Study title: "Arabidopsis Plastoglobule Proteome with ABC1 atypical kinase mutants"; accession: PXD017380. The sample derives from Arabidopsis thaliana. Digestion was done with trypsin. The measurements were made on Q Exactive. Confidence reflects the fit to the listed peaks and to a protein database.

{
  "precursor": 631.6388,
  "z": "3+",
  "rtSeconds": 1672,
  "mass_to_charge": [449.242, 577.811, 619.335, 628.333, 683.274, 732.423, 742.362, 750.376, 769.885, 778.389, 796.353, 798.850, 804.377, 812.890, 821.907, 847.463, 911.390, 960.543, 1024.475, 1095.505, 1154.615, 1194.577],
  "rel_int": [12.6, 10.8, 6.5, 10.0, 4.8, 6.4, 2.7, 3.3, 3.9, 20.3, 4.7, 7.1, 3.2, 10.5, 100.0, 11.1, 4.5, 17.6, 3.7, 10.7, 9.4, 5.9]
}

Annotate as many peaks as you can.
* 821.907 = y16++
* 778.389 = y15++
* 960.543 = y10
* 449.242 = y5
* 847.463 = y9
* 577.811 = y11++
* 812.890 = y16-H2O++
* 628.333 = y12++
* 1154.615 = y11
* 619.335 = y7
* 732.423 = y8
* 769.885 = y15-NH3++

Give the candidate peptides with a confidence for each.
SYSGNETH[Carbamidomethyl]LDLAVASGSK, probability 0.90